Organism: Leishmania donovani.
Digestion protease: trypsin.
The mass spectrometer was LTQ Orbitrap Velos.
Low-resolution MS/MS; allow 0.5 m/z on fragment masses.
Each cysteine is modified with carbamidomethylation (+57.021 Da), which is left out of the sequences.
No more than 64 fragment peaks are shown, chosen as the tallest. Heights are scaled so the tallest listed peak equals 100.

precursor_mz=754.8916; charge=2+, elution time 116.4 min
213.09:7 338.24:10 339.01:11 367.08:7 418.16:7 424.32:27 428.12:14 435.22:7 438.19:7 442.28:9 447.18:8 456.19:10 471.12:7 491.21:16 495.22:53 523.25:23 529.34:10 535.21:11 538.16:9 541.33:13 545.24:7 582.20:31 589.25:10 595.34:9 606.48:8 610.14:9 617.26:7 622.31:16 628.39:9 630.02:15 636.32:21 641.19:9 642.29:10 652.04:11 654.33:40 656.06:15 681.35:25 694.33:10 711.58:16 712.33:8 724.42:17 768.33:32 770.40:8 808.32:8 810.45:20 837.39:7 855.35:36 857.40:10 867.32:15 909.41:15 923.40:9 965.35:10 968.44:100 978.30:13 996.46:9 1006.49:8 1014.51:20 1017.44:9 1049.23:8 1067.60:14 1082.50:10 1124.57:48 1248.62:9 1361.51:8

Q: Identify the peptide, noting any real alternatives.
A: EAALGVLSSVSSTCK
Chance of being right: 99%

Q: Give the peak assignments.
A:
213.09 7 n/a
338.24 10 n/a
339.01 11 n/a
367.08 7 b4-H2O+
418.16 7 n/a
424.32 27 b5-H2O+
428.12 14 y8++
435.22 7 n/a
438.19 7 n/a
442.28 9 b5+
447.18 8 n/a
456.19 10 n/a
471.12 7 n/a
491.21 16 n/a
495.22 53 y4+
523.25 23 b6-H2O+
529.34 10 n/a
535.21 11 n/a
538.16 9 n/a
541.33 13 b6+
545.24 7 n/a
582.20 31 y5+
589.25 10 n/a
595.34 9 n/a
606.48 8 n/a
610.14 9 n/a
617.26 7 n/a
622.31 16 n/a
628.39 9 n/a
630.02 15 n/a
636.32 21 b7-H2O+
641.19 9 n/a
642.29 10 n/a
652.04 11 n/a
654.33 40 b7+
656.06 15 n/a
681.35 25 y6+
694.33 10 n/a
711.58 16 n/a
712.33 8 n/a
724.42 17 n/a
768.33 32 y7+
770.40 8 n/a
808.32 8 n/a
810.45 20 b9-H2O+
837.39 7 y8-H2O+
855.35 36 y8+
857.40 10 n/a
867.32 15 n/a
909.41 15 b10-H2O+
923.40 9 n/a
965.35 10 n/a
968.44 100 y9+
978.30 13 n/a
996.46 9 b11-H2O+
1006.49 8 n/a
1014.51 20 b11+
1017.44 9 n/a
1049.23 8 n/a
1067.60 14 y10+
1082.50 10 n/a
1124.57 48 y11+
1248.62 9 n/a
1361.51 8 n/a

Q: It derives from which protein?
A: Hypothetical_protein_conserved (LDBPK_322280, A0A3Q8ID72), residues 516 to 530; it is shared, with other genes numbering 2.

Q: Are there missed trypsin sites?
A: Missed sites: 0.

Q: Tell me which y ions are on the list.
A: y4, y5, y6, y7, y8, y9, y10 and y11.